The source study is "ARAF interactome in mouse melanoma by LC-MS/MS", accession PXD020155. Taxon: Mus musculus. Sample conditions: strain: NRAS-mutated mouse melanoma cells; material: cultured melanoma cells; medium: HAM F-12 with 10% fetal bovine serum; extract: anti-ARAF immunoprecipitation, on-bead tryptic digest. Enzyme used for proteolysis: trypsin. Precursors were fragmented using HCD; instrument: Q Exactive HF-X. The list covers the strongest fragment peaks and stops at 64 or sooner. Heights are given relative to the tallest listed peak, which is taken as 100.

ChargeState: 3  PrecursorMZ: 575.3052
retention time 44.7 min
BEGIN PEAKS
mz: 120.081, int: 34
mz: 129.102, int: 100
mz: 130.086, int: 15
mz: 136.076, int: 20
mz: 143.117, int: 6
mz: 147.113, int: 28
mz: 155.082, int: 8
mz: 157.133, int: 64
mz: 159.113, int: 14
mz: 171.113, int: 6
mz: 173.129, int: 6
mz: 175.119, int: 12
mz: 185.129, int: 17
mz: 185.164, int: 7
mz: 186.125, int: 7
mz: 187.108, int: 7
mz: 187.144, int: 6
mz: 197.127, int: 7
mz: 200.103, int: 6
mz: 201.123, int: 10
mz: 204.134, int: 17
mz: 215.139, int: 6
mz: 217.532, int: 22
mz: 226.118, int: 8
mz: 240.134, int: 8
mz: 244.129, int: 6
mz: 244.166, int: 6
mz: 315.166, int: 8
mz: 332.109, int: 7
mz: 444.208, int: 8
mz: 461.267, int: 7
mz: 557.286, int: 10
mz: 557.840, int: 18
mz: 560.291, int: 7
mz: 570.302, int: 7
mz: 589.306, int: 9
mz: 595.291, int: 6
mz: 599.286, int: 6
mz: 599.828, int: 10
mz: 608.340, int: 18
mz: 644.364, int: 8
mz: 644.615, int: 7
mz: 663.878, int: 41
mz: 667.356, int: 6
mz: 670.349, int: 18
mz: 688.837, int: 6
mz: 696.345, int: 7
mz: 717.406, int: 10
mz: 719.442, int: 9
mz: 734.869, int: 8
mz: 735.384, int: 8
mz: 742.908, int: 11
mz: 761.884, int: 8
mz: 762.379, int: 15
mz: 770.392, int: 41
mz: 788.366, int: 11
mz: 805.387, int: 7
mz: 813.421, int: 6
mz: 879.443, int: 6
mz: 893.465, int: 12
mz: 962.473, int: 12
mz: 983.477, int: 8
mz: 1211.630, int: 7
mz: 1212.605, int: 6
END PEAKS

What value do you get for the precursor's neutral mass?
The m/z less the proton mass (1.00728), all multiplied by 3, is 1722.894 Da.

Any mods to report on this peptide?
No, nothing to report.

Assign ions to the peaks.
147.11: y1, 204.13: y2, 461.27: y4, 608.34: y5, 983.48: y9, 1211.63: y11, 670.35: y12^2, 734.87: y13^2, 770.39: y14^2, 185.13: b2, 129.10: y1-H2O, 130.09: y1-NH3, 186.13: y2-H2O, 187.11: y2-NH3, 315.17: y3-H2O, 761.88: y14-NH3^2, 157.13: a2, 444.21: AEKD internal, 120.08: F immonium, 762.38: y14-NH3^2 M+1

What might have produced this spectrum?
AIAEKDLGNGFFKEGK
Estimated confidence: high
Other candidates: none